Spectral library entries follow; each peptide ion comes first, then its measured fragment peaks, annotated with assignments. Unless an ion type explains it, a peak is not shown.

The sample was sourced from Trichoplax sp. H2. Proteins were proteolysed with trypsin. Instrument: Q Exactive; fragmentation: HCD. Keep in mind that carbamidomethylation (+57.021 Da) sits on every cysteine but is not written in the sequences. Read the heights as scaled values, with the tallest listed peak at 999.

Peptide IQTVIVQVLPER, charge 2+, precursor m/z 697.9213
mass: 101.071 | i: 157 | ion: immonium Q
mass: 102.055 | i: 121 | ion: immonium E
mass: 173.129 | i: 116 | ion: int(TV-CO)
mass: 175.118 | i: 402 | ion: y1
mass: 201.124 | i: 219 | ion: int(TV)
mass: 242.149 | i: 999 | ion: b2
mass: 325.186 | i: 428 | ion: b3-H2O
mass: 401.214 | i: 522 | ion: y3
mass: 514.296 | i: 176 | ion: y4
mass: 840.485 | i: 599 | ion: y7
mass: 953.573 | i: 544 | ion: y8
mass: 1052.626 | i: 150 | ion: y9
mass: 1153.676 | i: 675 | ion: y10
Est. probability: 99%

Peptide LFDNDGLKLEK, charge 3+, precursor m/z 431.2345
mass: 102.055 | i: 24 | ion: immonium E
mass: 120.081 | i: 999 | ion: immonium F
mass: 129.102 | i: 317 | ion: y1-H2O
mass: 130.086 | i: 187 | ion: y1-NH3
mass: 147.112 | i: 188 | ion: y1
mass: 202.083 | i: 22 | ion: int(DN-CO)
mass: 230.077 | i: 43 | ion: int(DN)
mass: 233.164 | i: 240 | ion: a2
mass: 235.106 | i: 85 | ion: int(FD-CO)
mass: 258.145 | i: 98 | ion: y2-H2O
mass: 263.103 | i: 71 | ion: int(FD)
mass: 276.154 | i: 31 | ion: y2
mass: 344.224 | i: 35 | ion: y6++
mass: 345.104 | i: 24 | ion: int(DND)
mass: 389.238 | i: 73 | ion: y3
mass: 412.291 | i: 21 | ion: int(GLKL)
mass: 516.271 | i: 90 | ion: y9++
mass: 589.805 | i: 29 | ion: y10++
mass: 687.436 | i: 43 | ion: y6
mass: 802.462 | i: 77 | ion: y7
mass: 916.498 | i: 42 | ion: y8
Est. probability: 99%

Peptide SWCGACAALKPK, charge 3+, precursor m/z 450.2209
mass: 70.066 | i: 148 | ion: immonium P
mass: 74.061 | i: 122 | ion: y1++
mass: 84.081 | i: 219 | ion: immonium K-NH3
mass: 86.097 | i: 999 | ion: immonium L/I
mass: 129.102 | i: 439 | ion: y1-H2O
mass: 130.086 | i: 61 | ion: y1-NH3
mass: 133.043 | i: 134 | ion: immonium C(cam)
mass: 147.112 | i: 123 | ion: y1
mass: 159.091 | i: 29 | ion: immonium W
mass: 226.155 | i: 55 | ion: y2-H2O
mass: 244.165 | i: 158 | ion: y2
mass: 246.124 | i: 225 | ion: a2
mass: 274.116 | i: 100 | ion: b2
mass: 289.095 | i: 80 | ion: int(CGA)
mass: 303.111 | i: 30 | ion: int(ACA)
mass: 458.253 | i: 16 | ion: y9++
mass: 485.347 | i: 21 | ion: y4
mass: 556.380 | i: 55 | ion: y5
mass: 627.417 | i: 24 | ion: y6
Est. probability: 99%

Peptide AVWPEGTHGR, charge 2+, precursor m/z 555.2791
mass: 84.045 | i: 31 | ion: immonium E-H2O
mass: 110.071 | i: 22 | ion: immonium H
mass: 143.118 | i: 445 | ion: a2
mass: 158.092 | i: 13 | ion: y1-NH3
mass: 159.078 | i: 33 | ion: int(GT)
mass: 159.092 | i: 999 | ion: immonium W
mass: 171.113 | i: 142 | ion: b2
mass: 175.119 | i: 83 | ion: y1
mass: 199.108 | i: 16 | ion: int(PE-CO)
mass: 227.103 | i: 26 | ion: int(PE)
mass: 232.139 | i: 20 | ion: y2
mass: 328.658 | i: 20 | ion: y6++
mass: 377.185 | i: 300 | ion: y7++
mass: 439.714 | i: 14 | ion: b8++
mass: 461.712 | i: 197 | ion: y8-NH3++
mass: 470.225 | i: 64 | ion: y8++
mass: 527.269 | i: 86 | ion: y5
mass: 656.309 | i: 74 | ion: y6
mass: 753.363 | i: 449 | ion: y7
mass: 939.444 | i: 50 | ion: y8
Est. probability: 99%

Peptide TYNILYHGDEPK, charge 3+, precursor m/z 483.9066
mass: 101.107 | i: 29 | ion: immonium K
mass: 102.055 | i: 43 | ion: immonium E
mass: 110.072 | i: 195 | ion: immonium H
mass: 129.102 | i: 548 | ion: y1-H2O
mass: 130.086 | i: 189 | ion: y1-NH3
mass: 136.075 | i: 689 | ion: immonium Y
mass: 147.113 | i: 262 | ion: y1
mass: 200.139 | i: 473 | ion: int(NI-CO)
mass: 228.134 | i: 126 | ion: int(NI)
mass: 237.123 | i: 999 | ion: a2
mass: 244.164 | i: 248 | ion: y2
mass: 265.118 | i: 58 | ion: b2
mass: 278.113 | i: 112 | ion: int(YN)
mass: 341.662 | i: 52 | ion: y6++
mass: 355.193 | i: 50 | ion: y3-H2O
mass: 423.191 | i: 119 | ion: y7++
mass: 439.158 | i: 69 | ion: int(HGDE)
mass: 479.733 | i: 47 | ion: y8++
mass: 545.251 | i: 60 | ion: y5
mass: 682.313 | i: 188 | ion: y6
mass: 845.376 | i: 45 | ion: y7
mass: 958.456 | i: 138 | ion: y8
Est. probability: 99%